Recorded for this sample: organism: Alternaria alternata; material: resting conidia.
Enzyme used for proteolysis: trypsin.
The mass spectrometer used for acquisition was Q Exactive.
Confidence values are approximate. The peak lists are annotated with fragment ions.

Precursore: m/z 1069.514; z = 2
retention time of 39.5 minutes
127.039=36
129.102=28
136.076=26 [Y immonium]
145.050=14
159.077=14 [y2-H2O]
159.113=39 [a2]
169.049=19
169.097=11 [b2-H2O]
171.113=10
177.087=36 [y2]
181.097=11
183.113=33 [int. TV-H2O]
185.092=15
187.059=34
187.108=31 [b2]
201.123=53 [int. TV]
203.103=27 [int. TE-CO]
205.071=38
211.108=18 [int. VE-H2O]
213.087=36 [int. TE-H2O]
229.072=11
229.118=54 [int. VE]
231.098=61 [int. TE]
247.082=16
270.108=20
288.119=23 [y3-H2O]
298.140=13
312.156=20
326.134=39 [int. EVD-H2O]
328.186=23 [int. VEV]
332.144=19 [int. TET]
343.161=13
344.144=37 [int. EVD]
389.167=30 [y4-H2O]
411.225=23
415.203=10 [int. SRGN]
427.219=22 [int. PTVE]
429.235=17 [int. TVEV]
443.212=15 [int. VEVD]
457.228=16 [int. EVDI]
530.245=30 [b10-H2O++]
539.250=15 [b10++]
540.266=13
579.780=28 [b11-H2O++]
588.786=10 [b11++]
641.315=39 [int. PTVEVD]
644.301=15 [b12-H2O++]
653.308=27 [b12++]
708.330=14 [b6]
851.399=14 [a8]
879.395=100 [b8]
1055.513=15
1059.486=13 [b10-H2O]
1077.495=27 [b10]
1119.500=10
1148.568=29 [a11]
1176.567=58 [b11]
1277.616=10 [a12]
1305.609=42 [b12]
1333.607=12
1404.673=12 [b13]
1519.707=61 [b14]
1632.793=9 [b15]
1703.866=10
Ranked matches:
- SVYDSRGNPTVEVDIVTETG: 99%
Modifications: none | Formula: C90H144N24O36 | Monoisotopic mass: 2137.0175 Da | Intensity explained: 77% | Cleavages seen: 10 of 19 | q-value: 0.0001 | Source protein: Enolase (ENO, Q9HDT3) | Termini: one end was not made by the enzyme | Order not fixed by the main ion series: S1-V2, Y3-R6, G7-N8, P9-T10, V16-E18, T19-G20